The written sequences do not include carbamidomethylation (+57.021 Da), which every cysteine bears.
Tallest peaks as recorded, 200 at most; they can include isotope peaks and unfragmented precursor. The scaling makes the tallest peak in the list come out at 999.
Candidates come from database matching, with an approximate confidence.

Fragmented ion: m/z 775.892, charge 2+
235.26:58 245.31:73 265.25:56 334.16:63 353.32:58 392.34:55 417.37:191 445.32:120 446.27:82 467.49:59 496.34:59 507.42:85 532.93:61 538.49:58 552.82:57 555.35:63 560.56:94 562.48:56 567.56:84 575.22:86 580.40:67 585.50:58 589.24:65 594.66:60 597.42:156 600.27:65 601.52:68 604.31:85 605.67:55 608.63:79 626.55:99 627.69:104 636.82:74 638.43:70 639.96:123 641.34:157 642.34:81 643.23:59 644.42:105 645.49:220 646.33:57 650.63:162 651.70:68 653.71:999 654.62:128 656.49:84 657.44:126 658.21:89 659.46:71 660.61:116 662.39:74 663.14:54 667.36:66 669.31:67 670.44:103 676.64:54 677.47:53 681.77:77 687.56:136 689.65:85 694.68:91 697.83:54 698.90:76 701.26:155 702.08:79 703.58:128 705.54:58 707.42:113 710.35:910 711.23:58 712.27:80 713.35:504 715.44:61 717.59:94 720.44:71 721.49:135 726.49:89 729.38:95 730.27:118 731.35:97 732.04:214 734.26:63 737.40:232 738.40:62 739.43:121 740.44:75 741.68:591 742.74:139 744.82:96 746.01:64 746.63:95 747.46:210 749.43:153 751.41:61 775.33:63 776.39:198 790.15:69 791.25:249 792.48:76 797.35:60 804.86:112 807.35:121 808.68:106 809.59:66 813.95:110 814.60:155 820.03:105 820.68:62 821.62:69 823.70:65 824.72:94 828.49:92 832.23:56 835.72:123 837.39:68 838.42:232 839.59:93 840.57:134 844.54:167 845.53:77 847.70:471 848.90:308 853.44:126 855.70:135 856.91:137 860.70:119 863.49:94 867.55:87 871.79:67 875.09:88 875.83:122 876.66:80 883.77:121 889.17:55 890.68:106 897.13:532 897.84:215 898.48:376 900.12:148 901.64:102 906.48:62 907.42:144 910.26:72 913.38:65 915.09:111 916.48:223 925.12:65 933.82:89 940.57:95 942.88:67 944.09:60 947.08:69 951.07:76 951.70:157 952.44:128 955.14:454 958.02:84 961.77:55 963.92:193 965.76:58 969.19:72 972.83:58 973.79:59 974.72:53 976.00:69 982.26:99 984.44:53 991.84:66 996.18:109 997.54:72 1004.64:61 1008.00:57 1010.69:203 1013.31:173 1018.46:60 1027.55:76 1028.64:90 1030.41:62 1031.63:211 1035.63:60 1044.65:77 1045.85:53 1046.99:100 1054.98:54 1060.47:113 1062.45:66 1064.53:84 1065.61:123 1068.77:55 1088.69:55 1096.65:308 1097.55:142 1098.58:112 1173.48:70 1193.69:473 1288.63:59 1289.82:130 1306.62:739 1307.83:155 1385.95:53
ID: DCPLNLTSYEILL
Confidence: 90%
Modified residues: only the fixed ones; Explained intensity: 12%; Cleavages seen: 7 of 12; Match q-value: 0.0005; Protein's organism: Schizosaccharomyces pombe; Measured neutral mass: 1549.769 Da; Order not fixed by the main ion series: D1-L4, S8-Y9
Peak annotations:
* 245.31 = y2
* 737.40 = y6
* 838.42 = y7
* 951.70 = y8
* 1065.61 = y9
* 600.27 = b5
* 713.35 = b6
* 1064.53 = b9
* 1193.69 = b10
* 1306.62 = b11
* 797.35 = b7-NH3
* 1288.63 = b11-H2O
* 738.40 = y6 iso1
* 839.59 = y7 iso1

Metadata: This one is from Schizosaccharomyces pombe OY26. Sample details: strain: oy26; material: whole cell lysate; extract: in-gel digest with AspN. The protein sample was treated with Asp-N for digestion. Fragmentation: CID; instrument: LTQ Orbitrap Elite. Fragment tolerance: 0.5 m/z.